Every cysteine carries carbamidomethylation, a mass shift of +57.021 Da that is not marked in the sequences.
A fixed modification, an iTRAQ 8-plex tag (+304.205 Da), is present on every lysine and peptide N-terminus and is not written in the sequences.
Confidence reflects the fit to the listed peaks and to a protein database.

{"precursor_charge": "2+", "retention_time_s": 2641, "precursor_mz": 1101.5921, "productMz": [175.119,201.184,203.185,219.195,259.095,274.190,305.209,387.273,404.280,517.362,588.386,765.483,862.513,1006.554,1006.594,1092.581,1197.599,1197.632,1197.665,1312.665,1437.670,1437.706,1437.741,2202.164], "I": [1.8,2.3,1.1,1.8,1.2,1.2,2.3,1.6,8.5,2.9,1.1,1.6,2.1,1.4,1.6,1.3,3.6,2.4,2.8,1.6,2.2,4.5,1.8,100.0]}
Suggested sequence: VGGWTQEYDGLTFVAVR
Reliability: 90%
Other possibilities: VGFYSRTCPRAESIVR - 5%
The fragments do not clearly separate these candidates.
Mods: only the fixed ones | Precursor mass error: +12.4 ppm | Cleavages seen: 4 of 16 | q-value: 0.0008 | Precursor neutral mass: 2201.170 Da
Labelled peaks (first sequence): y1 at 175.12, y2 at 274.19, y8 at 862.51, b1 at 404.28, precursor-H2O++ at 1092.58

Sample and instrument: Origin (species): Arachis hypogaea. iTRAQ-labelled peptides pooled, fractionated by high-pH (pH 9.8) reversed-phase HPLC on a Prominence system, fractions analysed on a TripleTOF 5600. Experimental condition: run type: fraction series; material: shell; extract: high-pH reversed-phase peptide fraction; itraq channels: mixed treatment conditions. Digestion: trypsin. Mass spectrometer: TripleTOF 5600.